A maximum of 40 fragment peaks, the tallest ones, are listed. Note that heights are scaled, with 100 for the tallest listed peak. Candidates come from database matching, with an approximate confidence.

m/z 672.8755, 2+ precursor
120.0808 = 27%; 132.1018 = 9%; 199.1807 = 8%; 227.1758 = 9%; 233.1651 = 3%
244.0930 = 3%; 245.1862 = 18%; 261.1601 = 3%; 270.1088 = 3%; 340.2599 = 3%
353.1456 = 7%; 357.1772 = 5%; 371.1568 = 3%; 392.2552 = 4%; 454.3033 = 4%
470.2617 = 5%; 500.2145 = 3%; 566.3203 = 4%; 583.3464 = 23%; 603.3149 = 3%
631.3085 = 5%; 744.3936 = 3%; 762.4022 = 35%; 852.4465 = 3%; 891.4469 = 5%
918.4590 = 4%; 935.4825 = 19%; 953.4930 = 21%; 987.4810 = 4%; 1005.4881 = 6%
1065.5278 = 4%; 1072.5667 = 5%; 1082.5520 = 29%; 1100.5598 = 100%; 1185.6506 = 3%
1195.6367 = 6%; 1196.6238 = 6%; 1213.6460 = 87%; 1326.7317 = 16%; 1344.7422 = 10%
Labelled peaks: immonium F (120.0808); y1 (132.1018); a2 (199.1807); b2 (227.1758); FL-CO internal (233.1651); NE internal (244.0930); y2 (245.1862); FL internal (261.1601); PDG internal (270.1088); b3 (340.2599); LNE internal (357.1772); PDGT internal (371.1568); y3 (392.2552); b4 (454.3033); LLNE internal (470.2617); b5-NH3 (566.3203); b5 (583.3464); PDGTFL internal (631.3085); y7-H2O (744.3936); y7 (762.4022); b8 (852.4465); y8 (891.4469); b9-H2O (935.4825); b9 (953.4930); y9-H2O (987.4810); y9 (1005.4881); a10 (1072.5667); b10-H2O (1082.5520); b10 (1100.5598); a11 (1185.6506); b11-H2O (1195.6367); b11-NH3 (1196.6238); b11 (1213.6460); precursor (1344.7422)
Candidate: LLLNEPDGTFLL (0.99)
Modified residues: none
Chemical formula: C63H101N13O19
Monoisotopic mass: 1343.7337 Da
Error: +2.1 ppm
Intensity explained: 93%
Protein: Signal transducer and activator of transcription 6 (STAT6, P42226)
Location: 550-561

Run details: Material from Homo sapiens was analysed. Recorded for this sample: run type: fraction series; strain: SK-N-MC expressing HLA-A*02:01; material: cells; health: Ewing sarcoma; treatment: untreated; extract: HLA class I peptides (bb7.2 immunoprecipitation); fraction: 4. No protease step here; the peptides were measured undigested. Data acquired on Orbitrap Fusion.